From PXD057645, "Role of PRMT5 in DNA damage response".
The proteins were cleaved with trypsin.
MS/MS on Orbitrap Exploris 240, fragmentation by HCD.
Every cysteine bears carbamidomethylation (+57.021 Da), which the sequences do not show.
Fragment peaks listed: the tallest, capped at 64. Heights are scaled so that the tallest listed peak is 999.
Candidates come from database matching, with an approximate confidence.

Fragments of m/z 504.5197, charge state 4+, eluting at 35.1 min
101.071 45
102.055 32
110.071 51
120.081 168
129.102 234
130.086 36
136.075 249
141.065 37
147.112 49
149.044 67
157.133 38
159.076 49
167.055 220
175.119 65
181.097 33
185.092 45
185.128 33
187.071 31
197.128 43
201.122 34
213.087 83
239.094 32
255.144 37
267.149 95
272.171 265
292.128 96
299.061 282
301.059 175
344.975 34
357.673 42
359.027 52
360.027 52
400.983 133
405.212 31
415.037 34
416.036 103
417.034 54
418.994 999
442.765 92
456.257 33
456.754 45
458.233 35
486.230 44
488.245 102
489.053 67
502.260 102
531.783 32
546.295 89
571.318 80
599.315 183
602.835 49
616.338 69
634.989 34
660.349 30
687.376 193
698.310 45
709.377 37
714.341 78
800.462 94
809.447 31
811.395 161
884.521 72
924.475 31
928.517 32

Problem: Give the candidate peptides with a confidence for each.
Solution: LAREEPDIYQIAKSEPR
Probability: 99%

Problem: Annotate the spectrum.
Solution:
y1	175.119
y2	272.171
y4	488.245
y5	616.338
y6	687.376
y7	800.462
y8	928.517
y9++	546.295
y10++	602.835
y11++	660.349
b2	185.128
b5	599.315
b7	811.395
b8	924.475
y2-NH3	255.144
a2	157.133
a5	571.318
int IYQ	405.212
int AREE	486.230
immonium Q	101.071
immonium E	102.055
immonium Y	136.075

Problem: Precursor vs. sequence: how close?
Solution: Against the calculated m/z of 504.5194, the error is +0.7 ppm.

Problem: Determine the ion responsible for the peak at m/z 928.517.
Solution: The annotation at m/z 928.517 is y8, which stands for the last 8 residues (QIAKSEPR), charge 1+.

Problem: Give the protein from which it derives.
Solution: Tight junction protein 1 (TJP1, Q07157), residues 661 to 677.

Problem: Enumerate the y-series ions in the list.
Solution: y1, y2, y4, y5, y6, y7, y8, y9, y10 and y11.